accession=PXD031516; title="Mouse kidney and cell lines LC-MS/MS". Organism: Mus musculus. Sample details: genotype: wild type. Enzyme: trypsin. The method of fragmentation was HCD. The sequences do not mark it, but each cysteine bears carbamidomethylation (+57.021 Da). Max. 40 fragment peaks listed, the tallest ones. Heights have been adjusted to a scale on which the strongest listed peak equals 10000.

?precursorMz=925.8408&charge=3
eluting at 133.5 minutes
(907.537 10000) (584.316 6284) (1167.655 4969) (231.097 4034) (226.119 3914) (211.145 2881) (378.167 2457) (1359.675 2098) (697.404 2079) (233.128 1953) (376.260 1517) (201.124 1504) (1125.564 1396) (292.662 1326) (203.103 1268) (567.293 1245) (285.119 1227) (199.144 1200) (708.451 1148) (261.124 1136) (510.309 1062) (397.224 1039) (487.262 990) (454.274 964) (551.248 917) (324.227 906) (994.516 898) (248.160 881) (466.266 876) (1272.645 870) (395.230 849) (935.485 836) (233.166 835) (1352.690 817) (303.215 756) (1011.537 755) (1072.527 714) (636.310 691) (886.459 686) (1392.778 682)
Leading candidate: VVLPLWLNFDGEPQPYPILPPGTGR - very likely
Modified residues: none
Molecular formula: C133H199N31O34
Precursor mass error: +7.6 ppm
Explained intensity: 62%
Backbone bonds with an ion: 8 of 24
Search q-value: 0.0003
Measured neutral mass: 2774.501 Da
Residues the ladder does not order: L3-W6, L7-E12, P13-Q14, P15-Y16, P17-I18, P21-R25
Ions assigned:
(907.537 10000)[y9] (584.316 6284)[y6] (1167.655 4969)[y11] (231.097 4034)[none] (226.119 3914)[internal PQ] (211.145 2881)[internal LP] (378.167 2457)[none] (1359.675 2098)[none] (697.404 2079)[y7] (233.128 1953)[internal PY-CO] (376.260 1517)[none] (201.124 1504)[none] (1125.564 1396)[none] (292.662 1326)[y6^2+] (203.103 1268)[none] (567.293 1245)[y6-NH3] (285.119 1227)[none] (199.144 1200)[b2] (708.451 1148)[b6] (261.124 1136)[internal PY] (510.309 1062)[internal LPLW] (397.224 1039)[internal PLW] (487.262 990)[y5] (454.274 964)[y9^2+] (551.248 917)[none] (324.227 906)[internal LPL] (994.516 898)[none] (248.160 881)[none] (466.266 876)[none] (1272.645 870)[none] (395.230 849)[none] (935.485 836)[none] (233.166 835)[none] (1352.690 817)[none] (303.215 756)[none] (1011.537 755)[none] (1072.527 714)[none] (636.310 691)[none] (886.459 686)[none] (1392.778 682)[y13]